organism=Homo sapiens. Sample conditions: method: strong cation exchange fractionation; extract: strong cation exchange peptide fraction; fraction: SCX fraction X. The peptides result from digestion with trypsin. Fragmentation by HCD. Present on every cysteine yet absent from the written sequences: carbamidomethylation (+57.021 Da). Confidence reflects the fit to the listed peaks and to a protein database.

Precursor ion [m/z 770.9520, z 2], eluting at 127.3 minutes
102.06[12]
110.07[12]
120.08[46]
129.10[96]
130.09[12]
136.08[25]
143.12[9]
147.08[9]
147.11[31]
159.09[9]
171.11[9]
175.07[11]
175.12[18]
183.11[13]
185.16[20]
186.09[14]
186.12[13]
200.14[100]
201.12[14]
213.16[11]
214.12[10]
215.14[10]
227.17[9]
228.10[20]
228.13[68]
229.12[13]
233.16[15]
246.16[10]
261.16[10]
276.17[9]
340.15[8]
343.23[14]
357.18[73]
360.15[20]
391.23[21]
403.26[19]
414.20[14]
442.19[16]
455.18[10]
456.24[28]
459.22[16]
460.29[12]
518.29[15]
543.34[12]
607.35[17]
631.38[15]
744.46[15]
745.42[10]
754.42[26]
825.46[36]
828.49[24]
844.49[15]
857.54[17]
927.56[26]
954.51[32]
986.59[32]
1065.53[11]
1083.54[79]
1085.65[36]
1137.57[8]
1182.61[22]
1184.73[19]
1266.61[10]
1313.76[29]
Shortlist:
  NIEVVELLLDKGAK [firm]
Mods: none
Molecular formula: C69H121N17O22
Monoisotopic mass: 1539.8872 Da
Share of listed intensity explained: 46%
Bond coverage: 10 of 13
Protein: Kinase D-interacting substrate of 220 kDa (KIDINS220, Q9ULH0)
Taxon: Homo sapiens
Assignments:
147.11 y1 +K
403.26 y4 +KGA
518.29 y5 +D
631.38 y6 +L
744.46 y7 +L
857.54 y8 +L
986.59 y9 +E
1085.65 y10 +V
543.34 y10(2+)
1184.73 y11 +V
1313.76 y12 +E
228.13 b2 +NI
357.18 b3 +E
456.24 b4 +V
129.10 y1-18
130.09 y1-17
201.12 y2-17
340.15 b3-17
200.14 a2
102.06 immonium E